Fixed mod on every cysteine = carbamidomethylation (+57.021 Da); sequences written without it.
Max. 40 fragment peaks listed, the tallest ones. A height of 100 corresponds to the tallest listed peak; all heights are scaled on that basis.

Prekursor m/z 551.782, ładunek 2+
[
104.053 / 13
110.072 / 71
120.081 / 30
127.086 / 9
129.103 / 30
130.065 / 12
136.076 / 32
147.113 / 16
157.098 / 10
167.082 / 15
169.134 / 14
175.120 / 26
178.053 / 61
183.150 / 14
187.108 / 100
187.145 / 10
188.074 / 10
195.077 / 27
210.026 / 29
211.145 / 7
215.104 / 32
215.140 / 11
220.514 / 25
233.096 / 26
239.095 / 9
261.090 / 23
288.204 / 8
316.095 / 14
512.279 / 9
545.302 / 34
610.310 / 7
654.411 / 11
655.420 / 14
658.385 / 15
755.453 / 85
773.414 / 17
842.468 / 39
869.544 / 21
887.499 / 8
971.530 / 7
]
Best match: MESPLAELGR - very high
Mods: none; Formula: C46H79N13O16S; Explained intensity: 28%; Bonds covered: 6 of 9; Order not fixed by the main ion series: A6-G9
Annotation: immonium M at 104.05; y1 at 175.12; a2 at 233.10; b2 at 261.09; y5 at 545.30; y6 at 658.39; y7 at 755.45; y8 at 842.47; y9 at 971.53

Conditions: Peptides were generated by digestion with trypsin. Note that the instrument was Orbitrap Fusion. The peak lists were processed by MaxQuant, which moves fragments of known charge to their 1+ m/z.